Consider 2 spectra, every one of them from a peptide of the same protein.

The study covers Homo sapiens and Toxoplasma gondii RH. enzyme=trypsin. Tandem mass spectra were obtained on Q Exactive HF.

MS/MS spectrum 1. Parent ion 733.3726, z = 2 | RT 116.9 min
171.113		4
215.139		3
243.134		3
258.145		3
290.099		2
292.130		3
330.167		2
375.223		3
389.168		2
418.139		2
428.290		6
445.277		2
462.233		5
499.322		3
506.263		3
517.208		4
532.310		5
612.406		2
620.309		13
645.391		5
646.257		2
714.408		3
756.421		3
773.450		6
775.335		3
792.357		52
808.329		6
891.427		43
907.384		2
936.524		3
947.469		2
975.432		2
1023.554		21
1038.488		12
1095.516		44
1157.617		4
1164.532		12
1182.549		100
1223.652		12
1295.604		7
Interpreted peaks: 375.223 = y3, 506.263 = y4, 620.309 = y5, 792.357 = y7, 891.427 = y8, 1038.488 = y9, 1095.516 = y10, 1182.549 = y11, 171.113 = b2, 258.145 = y2-H2O, 775.335 = y7-NH3, 1164.532 = y11-H2O, 292.130 = int. SGF, 418.139 = int. GDNM
Plausible peptides: {"VAISGFVGDNMVEK": "99%"}

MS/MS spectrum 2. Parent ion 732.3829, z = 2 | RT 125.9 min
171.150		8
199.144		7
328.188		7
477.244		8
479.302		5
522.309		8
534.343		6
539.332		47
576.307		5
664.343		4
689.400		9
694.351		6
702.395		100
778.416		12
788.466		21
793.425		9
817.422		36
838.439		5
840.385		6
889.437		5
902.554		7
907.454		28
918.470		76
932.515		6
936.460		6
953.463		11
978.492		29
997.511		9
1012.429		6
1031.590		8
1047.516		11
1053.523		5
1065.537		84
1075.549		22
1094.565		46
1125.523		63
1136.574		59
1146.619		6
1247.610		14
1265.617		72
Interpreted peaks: 539.332 = y5, 702.395 = y6, 817.422 = y7, 918.470 = y8, 1065.537 = y9, 1136.574 = y10, 1265.617 = y11, 199.144 = b2, 328.188 = b3, 522.309 = y5-NH3, 1247.610 = y11-H2O, 171.150 = a2
Plausible peptides: {"VVEAFTDYPPLGR": "99%"}

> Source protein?
Elongation factor 1-alpha (BN1205_013060, A0A0F7US18, Toxoplasma gondii).

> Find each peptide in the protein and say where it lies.
VAISGFVGDNMVEK (189-202), VVEAFTDYPPLGR (397-409).

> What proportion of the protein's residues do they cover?
The covered part amounts to 27 of 448 residues (6%).